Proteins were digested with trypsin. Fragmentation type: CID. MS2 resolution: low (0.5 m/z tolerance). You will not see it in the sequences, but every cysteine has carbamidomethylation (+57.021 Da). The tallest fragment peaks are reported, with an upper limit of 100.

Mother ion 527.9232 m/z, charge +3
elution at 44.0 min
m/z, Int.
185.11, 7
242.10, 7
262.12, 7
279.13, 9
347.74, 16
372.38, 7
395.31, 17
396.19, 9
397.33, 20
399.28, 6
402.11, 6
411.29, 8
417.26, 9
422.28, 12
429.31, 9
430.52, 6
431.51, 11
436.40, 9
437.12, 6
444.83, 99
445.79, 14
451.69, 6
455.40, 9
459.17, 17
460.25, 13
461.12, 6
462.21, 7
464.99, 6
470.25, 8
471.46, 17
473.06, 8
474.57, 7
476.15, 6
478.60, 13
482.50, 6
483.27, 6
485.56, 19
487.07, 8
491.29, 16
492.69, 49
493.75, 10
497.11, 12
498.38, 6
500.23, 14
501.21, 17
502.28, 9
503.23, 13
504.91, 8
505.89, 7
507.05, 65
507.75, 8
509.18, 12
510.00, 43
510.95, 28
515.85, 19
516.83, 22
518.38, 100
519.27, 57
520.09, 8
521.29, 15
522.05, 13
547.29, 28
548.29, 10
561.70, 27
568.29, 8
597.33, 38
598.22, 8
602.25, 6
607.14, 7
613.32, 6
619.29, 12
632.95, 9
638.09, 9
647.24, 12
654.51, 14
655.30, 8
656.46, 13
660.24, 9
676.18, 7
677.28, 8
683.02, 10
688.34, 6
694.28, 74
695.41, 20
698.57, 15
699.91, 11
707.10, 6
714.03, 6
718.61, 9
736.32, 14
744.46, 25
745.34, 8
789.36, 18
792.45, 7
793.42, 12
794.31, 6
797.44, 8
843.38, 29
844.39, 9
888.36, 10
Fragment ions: 395.31 = b7^2+ | 397.33 = y7^2+ | 444.83 = b8^2+ | 518.38 = b9^2+ | 547.29 = y5 | 548.29 = y5 isotope | 561.70 = b10^2+ | 619.29 = b11^2+ | 660.24 = b6 | 677.28 = y6-NH3 | 694.28 = y6 | 695.41 = y6 isotope | 718.61 = b13^2+ | 789.36 = b7 | 793.42 = y7 | 794.31 = y7 isotope | 888.36 = b8
Ranking: {"RPGDYAEVFSDPTK": 0.99}
Formula: C70H104N18O24 | Calculated monoisotopic mass: 1580.7471 Da | Error: +0.4 ppm | Bond coverage: 7 of 13 | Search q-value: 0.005 | Precursor neutral mass: 1580.748 Da | Order not shown by the fragments: R1-A6, P12-T13